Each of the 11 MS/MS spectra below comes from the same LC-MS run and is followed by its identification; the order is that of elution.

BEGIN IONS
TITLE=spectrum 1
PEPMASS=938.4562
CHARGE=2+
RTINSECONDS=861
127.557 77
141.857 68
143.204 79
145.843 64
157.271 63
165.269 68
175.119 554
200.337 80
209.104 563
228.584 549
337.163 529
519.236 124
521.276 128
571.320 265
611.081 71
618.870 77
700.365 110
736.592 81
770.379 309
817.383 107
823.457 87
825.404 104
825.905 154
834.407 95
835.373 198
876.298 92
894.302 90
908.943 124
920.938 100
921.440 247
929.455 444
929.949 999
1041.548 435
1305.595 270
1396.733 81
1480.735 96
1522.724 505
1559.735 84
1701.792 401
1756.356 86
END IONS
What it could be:
#1 AHQPQASDANREPVAER: 0.90
Modified residues: none; Calculated monoisotopic mass: 1874.8983 Da; Bond coverage: 6 of 16; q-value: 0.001; Neutral mass: 1874.898 Da
Fragment ions: 175.119 (y1); 209.104 (b2); 337.163 (b3); 521.276 (y9++); 571.320 (y5); 700.365 (y6); 770.379 (y14++); 825.404 (y15-H2O++); 825.905 (y15-NH3++); 834.407 (y15++); 835.373 (b8); 929.455 (precursor-H2O++); 929.949 (precursor-NH3++); 1041.548 (y9); 1305.595 (b12); 1522.724 (y14-NH3); 1701.792 (b16)

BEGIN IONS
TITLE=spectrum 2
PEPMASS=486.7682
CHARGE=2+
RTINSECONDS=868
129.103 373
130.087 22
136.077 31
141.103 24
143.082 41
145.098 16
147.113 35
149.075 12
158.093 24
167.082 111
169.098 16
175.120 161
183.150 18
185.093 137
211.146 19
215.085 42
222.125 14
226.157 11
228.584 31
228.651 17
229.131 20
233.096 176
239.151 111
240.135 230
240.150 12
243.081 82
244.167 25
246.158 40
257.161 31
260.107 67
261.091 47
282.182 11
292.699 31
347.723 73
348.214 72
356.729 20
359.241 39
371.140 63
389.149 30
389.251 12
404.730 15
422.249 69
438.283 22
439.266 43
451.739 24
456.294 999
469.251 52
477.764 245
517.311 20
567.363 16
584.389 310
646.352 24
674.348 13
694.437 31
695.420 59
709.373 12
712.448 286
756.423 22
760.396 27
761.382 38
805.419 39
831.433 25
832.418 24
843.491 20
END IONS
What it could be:
#1 EMQKPLAR: 0.99
Modified residues: none; Calculated monoisotopic mass: 971.5222 Da; Bond coverage: 7 of 7; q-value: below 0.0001; Neutral mass: 971.522 Da
Fragment ions: 158.093 (y1-NH3); 175.120 (y1); 183.150 (int. PL-CO); 211.146 (int. PL); 226.157 (int. KP); 228.651 (y4++); 229.131 (y2-NH3); 233.096 (a2); 243.081 (b2-H2O); 246.158 (y2); 257.161 (int. QK); 260.107 (int. MQ); 261.091 (b2); 282.182 (int. PLA); 292.699 (y5++); 348.214 (y6-NH3++); 356.729 (y6++); 359.241 (y3); 371.140 (b3-H2O); 389.149 (b3); 422.249 (y7++); 438.283 (y4-H2O); 439.266 (y4-NH3); 456.294 (y4); 477.764 (precursor-H2O++); 567.363 (y5-NH3); 584.389 (y5); 695.420 (y6-NH3); 709.373 (b6-H2O); 712.448 (y6); 843.491 (y7)

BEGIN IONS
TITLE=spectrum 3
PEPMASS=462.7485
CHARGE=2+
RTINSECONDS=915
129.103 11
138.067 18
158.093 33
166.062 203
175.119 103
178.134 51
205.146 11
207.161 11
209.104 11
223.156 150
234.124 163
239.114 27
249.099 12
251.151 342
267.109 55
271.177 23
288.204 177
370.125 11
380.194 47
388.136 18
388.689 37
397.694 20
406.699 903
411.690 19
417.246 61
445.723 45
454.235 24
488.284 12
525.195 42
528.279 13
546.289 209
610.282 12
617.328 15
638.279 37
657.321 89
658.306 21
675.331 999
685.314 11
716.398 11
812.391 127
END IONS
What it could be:
#1 AHVAELER: 0.85
Modified residues: none; Calculated monoisotopic mass: 923.4825 Da; Bond coverage: 5 of 7; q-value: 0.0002; Neutral mass: 923.482 Da
Fragment ions: 158.093 (y1-NH3); 175.119 (y1); 209.104 (b2); 417.246 (y3); 454.235 (precursor-NH3++); 528.279 (y4-H2O); 546.289 (y4); 617.328 (y5); 716.398 (y6)
Probably co-isolated: LHEEELR (2+, m/z 463.24): 251.151 (b2); 288.204 (y2); 380.194 (b3); 638.279 (b5); 675.331 (y5); 812.391 (y6)

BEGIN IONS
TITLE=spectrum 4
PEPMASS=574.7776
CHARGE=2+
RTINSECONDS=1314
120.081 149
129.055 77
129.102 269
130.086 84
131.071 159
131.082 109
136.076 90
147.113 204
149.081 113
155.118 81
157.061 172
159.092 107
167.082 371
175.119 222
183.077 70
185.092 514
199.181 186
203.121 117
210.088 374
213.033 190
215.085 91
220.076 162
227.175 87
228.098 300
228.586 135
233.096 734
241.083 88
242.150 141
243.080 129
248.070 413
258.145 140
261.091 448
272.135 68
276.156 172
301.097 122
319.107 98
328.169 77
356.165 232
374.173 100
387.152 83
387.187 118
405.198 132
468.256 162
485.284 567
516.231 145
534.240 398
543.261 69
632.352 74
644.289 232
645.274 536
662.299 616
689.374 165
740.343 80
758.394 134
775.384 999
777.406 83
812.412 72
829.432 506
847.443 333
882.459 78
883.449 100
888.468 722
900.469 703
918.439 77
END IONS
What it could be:
#1 EMLLQEEEK: 0.99
Modified residues: none; Calculated monoisotopic mass: 1147.5431 Da; Bond coverage: 7 of 8; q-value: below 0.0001; Neutral mass: 1147.541 Da
Fragment ions: 129.102 (y1-H2O); 130.086 (y1-NH3); 147.113 (y1); 199.181 (int. LL-CO); 227.175 (int. LL); 233.096 (a2); 242.150 (int. LQ); 243.080 (b2-H2O); 258.145 (y2-H2O); 261.091 (b2); 276.156 (y2); 356.165 (b3-H2O); 374.173 (b3); 387.152 (int. QEE); 387.187 (y3-H2O); 405.198 (y3); 516.231 (y4-H2O); 534.240 (y4); 644.289 (y5-H2O); 645.274 (y5-NH3); 662.299 (y5); 775.384 (y6); 888.468 (y7)

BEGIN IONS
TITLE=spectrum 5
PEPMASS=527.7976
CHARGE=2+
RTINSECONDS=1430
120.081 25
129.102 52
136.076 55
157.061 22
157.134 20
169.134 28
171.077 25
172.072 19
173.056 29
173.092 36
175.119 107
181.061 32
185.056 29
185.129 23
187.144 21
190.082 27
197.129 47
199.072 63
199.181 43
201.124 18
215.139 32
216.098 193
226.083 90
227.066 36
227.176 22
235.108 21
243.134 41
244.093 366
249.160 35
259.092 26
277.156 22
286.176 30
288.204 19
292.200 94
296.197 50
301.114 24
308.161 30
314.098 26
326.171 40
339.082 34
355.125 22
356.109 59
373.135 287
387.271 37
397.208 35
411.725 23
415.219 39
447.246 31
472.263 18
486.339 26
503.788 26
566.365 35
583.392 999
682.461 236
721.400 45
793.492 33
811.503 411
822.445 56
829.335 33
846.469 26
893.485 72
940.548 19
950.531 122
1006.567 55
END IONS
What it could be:
#1 NEEVPVVIR: 0.99
Modified residues: none; Calculated monoisotopic mass: 1053.5819 Da; Bond coverage: 8 of 8; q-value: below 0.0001; Neutral mass: 1053.581 Da
Fragment ions: 169.134 (int. VP-CO); 175.119 (y1); 197.129 (int. VP); 216.098 (a2); 226.083 (b2-H2O); 227.066 (b2-NH3); 244.093 (b2); 259.092 (int. EE); 288.204 (y2); 292.200 (y5++); 296.197 (int. VPV); 308.161 (int. EVP-H2O); 326.171 (int. EVP); 355.125 (b3-H2O); 356.109 (b3-NH3); 373.135 (b3); 387.271 (y3); 486.339 (y4); 566.365 (y5-NH3); 583.392 (y5); 682.461 (y6); 793.492 (y7-H2O); 811.503 (y7); 940.548 (y8)

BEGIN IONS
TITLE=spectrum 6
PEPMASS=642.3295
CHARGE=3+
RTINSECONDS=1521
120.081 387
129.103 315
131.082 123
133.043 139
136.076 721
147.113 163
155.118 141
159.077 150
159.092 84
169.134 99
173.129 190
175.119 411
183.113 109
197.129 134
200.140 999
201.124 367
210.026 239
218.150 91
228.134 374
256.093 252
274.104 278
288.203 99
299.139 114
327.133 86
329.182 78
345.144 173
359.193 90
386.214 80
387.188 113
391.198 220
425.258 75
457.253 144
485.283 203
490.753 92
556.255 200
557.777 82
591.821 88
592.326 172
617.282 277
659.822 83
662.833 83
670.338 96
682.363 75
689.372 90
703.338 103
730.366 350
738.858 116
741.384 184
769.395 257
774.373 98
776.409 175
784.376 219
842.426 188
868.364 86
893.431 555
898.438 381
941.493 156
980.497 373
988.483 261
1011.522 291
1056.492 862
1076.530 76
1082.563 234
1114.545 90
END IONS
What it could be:
#1 ASDILTNQALESQEHLR: 0.99
Modified residues: none; Calculated monoisotopic mass: 1923.9650 Da; Bond coverage: 12 of 16; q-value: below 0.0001; Neutral mass: 1923.967 Da
Fragment ions: 131.082 (a2); 159.077 (b2); 175.119 (y1); 256.093 (b3-H2O); 274.104 (b3); 288.203 (y2); 329.182 (int. LTN); 359.193 (a4); 387.188 (b4); 425.258 (y3); 662.833 (y11++); 682.363 (y5); 769.395 (y6); 898.438 (y7); 1011.522 (y8); 1082.563 (y9)

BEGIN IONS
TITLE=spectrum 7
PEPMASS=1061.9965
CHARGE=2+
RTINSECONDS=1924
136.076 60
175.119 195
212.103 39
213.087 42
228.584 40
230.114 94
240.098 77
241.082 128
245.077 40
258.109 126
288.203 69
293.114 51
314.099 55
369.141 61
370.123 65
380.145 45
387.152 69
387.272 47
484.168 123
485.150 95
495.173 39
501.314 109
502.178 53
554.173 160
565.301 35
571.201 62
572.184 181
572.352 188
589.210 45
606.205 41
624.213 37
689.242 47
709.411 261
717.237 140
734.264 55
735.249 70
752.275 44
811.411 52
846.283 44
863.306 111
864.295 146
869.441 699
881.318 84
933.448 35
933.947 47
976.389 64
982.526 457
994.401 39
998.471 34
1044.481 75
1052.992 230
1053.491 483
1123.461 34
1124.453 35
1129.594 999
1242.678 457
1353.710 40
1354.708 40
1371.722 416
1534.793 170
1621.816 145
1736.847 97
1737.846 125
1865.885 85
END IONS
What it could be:
#1 QEEDSYEIFIC(cam)HANVIR: 0.99
Modified residues: carbamidomethylation on C11; Calculated monoisotopic mass: 2121.9790 Da; Bond coverage: 15 of 16; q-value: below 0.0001; Neutral mass: 2121.978 Da
Fragment ions: 136.076 (imm Y); 175.119 (y1); 230.114 (a2); 240.098 (b2-H2O); 241.082 (b2-NH3); 245.077 (int. ED); 258.109 (b2); 288.203 (y2); 293.114 (int. YE); 369.141 (b3-H2O); 370.123 (b3-NH3); 380.145 (int. SYE); 387.152 (b3); 387.272 (y3); 484.168 (b4-H2O); 485.150 (b4-NH3); 495.173 (int. EDSY); 501.314 (y4); 502.178 (b4); 565.301 (y9++); 571.201 (b5-H2O); 572.184 (b5-NH3); 572.352 (y5); 589.210 (b5); 709.411 (y6); 734.264 (b6-H2O); 735.249 (b6-NH3); 752.275 (b6); 811.411 (y13++); 863.306 (b7-H2O); 864.295 (b7-NH3); 869.441 (y7); 881.318 (b7); 933.448 (y15++); 933.947 (y15++ M+1); 976.389 (b8-H2O); 982.526 (y8); 994.401 (b8); 1052.992 (precursor-H2O++); 1053.491 (precursor-NH3++); 1123.461 (b9-H2O); 1124.453 (b9-NH3); 1129.594 (y9); 1242.678 (y10); 1353.710 (y11-H2O); 1354.708 (y11-H2O M+1); 1371.722 (y11); 1534.793 (y12); 1621.816 (y13); 1736.847 (y14); 1737.846 (y14 M+1); 1865.885 (y15)

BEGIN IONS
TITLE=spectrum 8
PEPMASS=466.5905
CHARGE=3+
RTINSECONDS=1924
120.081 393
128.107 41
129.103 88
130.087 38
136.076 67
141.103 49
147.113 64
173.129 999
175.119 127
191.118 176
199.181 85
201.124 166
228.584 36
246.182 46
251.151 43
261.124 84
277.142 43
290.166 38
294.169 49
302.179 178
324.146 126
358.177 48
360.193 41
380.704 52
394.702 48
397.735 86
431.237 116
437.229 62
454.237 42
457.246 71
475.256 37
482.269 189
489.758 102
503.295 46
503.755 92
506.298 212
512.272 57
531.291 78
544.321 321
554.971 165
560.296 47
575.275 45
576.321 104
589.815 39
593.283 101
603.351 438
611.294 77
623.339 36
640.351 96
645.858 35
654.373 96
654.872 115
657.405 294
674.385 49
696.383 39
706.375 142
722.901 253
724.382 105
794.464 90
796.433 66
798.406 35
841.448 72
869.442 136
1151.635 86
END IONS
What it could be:
#1 WHLSSLAPPYVK: 0.99
Modified residues: none; Calculated monoisotopic mass: 1396.7503 Da; Bond coverage: 8 of 11; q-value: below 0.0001; Neutral mass: 1396.750 Da
Fragment ions: 129.103 (y1-H2O); 130.087 (y1-NH3); 136.076 (imm Y); 147.113 (y1); 246.182 (y2); 302.179 (y5++); 324.146 (b2); 358.177 (int. PPY); 360.193 (int. PYV); 437.229 (b3); 457.246 (int. PPYV); 506.298 (y4); 593.283 (b5-H2O); 603.351 (y5); 611.294 (b5); 674.385 (y6); 696.383 (a6); 706.375 (b6-H2O); 724.382 (b6)
Probably co-isolated: SLAFHRPPYHLLQQR (4+, m/z 466.51): 175.119 (y1); 201.124 (b2); 431.237 (y3); 544.321 (y4); 657.405 (y5); 794.464 (y6); 1151.635 (y9)

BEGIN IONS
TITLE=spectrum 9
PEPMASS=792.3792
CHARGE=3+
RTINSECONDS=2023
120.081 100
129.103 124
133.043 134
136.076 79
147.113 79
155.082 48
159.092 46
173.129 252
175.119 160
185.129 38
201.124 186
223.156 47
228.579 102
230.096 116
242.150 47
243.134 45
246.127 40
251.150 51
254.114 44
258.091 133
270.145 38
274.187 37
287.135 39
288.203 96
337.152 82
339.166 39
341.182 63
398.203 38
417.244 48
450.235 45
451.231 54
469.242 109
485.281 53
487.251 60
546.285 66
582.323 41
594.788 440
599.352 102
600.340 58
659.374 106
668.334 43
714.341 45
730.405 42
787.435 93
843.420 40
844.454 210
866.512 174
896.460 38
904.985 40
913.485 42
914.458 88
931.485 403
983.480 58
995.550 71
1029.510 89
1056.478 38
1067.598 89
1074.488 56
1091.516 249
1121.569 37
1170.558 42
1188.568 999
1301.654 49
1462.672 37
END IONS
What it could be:
#1 SLSAGAIENAC(cam)LPC(cam)SGGALEELR: 0.99
Modified residues: carbamidomethylation on C11 and carbamidomethylation on C14; Calculated monoisotopic mass: 2374.1257 Da; Bond coverage: 17 of 22; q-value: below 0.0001; Neutral mass: 2374.116 Da
Fragment ions: 133.043 (imm C(cam)); 173.129 (a2); 175.119 (y1); 185.129 (int. AI); 201.124 (b2); 230.096 (int. PC(cam)-CO); 242.150 (int. GAI); 243.134 (int. IE); 258.091 (int. PC(cam)); 270.145 (b3-H2O); 287.135 (int. SAGA); 288.203 (y2); 341.182 (b4-H2O); 398.203 (b5-H2O); 417.244 (y3); 469.242 (b6-H2O); 487.251 (b6); 546.285 (y4); 582.323 (b7-H2O); 594.788 (y11++); 600.340 (b7); 659.374 (y5); 730.405 (y6); 787.435 (y7); 843.420 (b9); 844.454 (y8); 914.458 (b10); 931.485 (y9); 1056.478 (b11-H2O); 1074.488 (b11); 1091.516 (y10); 1188.568 (y11); 1301.654 (y12)

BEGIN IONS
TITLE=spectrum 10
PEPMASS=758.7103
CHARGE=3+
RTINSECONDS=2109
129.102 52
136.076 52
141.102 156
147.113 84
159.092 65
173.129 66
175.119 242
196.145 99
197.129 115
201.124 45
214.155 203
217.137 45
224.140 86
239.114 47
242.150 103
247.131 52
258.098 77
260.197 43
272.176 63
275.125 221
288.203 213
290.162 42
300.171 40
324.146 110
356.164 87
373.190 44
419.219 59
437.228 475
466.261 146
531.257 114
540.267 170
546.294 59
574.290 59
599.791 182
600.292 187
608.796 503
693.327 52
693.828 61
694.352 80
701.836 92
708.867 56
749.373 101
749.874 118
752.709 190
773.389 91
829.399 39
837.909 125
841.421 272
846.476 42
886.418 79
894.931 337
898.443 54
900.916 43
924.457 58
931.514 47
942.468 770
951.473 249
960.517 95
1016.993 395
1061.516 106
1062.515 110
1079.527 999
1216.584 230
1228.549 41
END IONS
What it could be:
#1 QLMLNEEQLEDMRQELVR: 0.90
Modified residues: none; Calculated monoisotopic mass: 2273.1144 Da; Bond coverage: 8 of 17; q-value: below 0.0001; Neutral mass: 2273.109 Da
Fragment ions: 175.119 (y1); 214.155 (a2); 224.140 (b2-H2O); 242.150 (b2); 356.164 (b3-NH3); 373.190 (b3); 466.261 (y7++); 708.867 (y11++); 752.709 (precursor-H2O+++); 773.389 (y12++); 829.399 (y13-NH3++); 837.909 (y13++); 886.418 (y14-NH3++); 894.931 (y14++); 931.514 (y7); 942.468 (y15-H2O++); 951.473 (y15++); 1016.993 (y16++)

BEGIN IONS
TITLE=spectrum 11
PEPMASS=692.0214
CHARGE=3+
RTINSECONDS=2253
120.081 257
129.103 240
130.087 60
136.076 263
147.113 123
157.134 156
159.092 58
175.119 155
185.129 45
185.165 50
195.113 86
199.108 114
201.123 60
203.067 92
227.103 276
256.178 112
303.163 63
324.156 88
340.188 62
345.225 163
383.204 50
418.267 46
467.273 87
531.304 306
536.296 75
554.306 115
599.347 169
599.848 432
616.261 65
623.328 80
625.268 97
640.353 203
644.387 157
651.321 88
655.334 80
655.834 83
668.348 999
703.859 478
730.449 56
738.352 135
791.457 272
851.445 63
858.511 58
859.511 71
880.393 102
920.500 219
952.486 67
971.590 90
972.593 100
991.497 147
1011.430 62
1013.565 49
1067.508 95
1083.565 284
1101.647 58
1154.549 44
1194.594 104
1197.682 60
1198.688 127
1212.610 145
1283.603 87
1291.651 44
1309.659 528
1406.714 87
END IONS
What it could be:
#1 RVPNSNPPEYEFLWGLR: 0.99
Modified residues: none; Calculated monoisotopic mass: 2073.0432 Da; Bond coverage: 13 of 16; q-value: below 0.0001; Neutral mass: 2073.042 Da
Fragment ions: 120.081 (b2-NH3++); 136.076 (imm Y); 159.092 (imm W); 175.119 (y1); 195.113 (int. PP); 199.108 (int. PE-CO); 227.103 (int. PE); 256.178 (b2); 324.156 (int. PPE); 345.225 (y3); 383.204 (b7++); 467.273 (b4); 531.304 (y4); 536.296 (b5-H2O); 554.306 (b5); 616.261 (int. PPEYE); 640.353 (a6); 644.387 (y5); 651.321 (b6-NH3); 655.334 (y10++); 655.834 (y10++ M+1); 668.348 (b6); 703.859 (y11++); 791.457 (y6); 920.500 (y7); 991.497 (b9); 1083.565 (y8); 1194.594 (y9-H2O); 1212.610 (y9); 1283.603 (b11); 1291.651 (y10-H2O); 1309.659 (y10); 1406.714 (y11)

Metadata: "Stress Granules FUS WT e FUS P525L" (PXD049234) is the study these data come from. Organism(s): Homo sapiens. The study characterises the protein content of stress granules in a neural human cell model carrying wild-type FUS or the ALS-linked FUS P525L mutant. Stress granules induced by arsenite were immunoprecipitated through GFP-tagged G3BP1, with beads-only controls, in triplicate. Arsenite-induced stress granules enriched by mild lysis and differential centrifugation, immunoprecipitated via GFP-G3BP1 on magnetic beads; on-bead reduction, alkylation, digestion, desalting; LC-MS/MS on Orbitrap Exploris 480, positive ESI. Cleavage enzyme: trypsin. Fragmentation by HCD; spectra measured on Orbitrap Exploris 480.